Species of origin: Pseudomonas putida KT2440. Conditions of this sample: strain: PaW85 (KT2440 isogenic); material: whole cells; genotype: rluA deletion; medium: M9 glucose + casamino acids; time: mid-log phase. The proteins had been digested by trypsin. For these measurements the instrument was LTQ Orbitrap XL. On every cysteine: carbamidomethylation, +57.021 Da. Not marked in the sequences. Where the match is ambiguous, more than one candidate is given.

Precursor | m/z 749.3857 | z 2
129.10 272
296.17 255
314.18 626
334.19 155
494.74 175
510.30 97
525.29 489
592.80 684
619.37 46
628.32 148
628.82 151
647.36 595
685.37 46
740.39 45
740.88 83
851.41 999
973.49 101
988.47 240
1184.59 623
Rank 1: GGKAPVHPNDHVNR [0.90]
Intensity explained: 91%; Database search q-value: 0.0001; Protein's organism: Pseudomonas putida; Observed mass: 1496.757 Da
Interpreted peaks:
129.10 272 ?
296.17 255 b4-H2O
314.18 626 b4
334.19 155 PVH internal
494.74 175 y8++
510.30 97 b6
525.29 489 y4
592.80 684 y10++
619.37 46 ?
628.32 148 y11++
628.82 151 ?
647.36 595 b7
685.37 46 ?
740.39 45 parent-H2O++
740.88 83 parent-NH3++
851.41 999 y7
973.49 101 b10
988.47 240 y8
1184.59 623 y10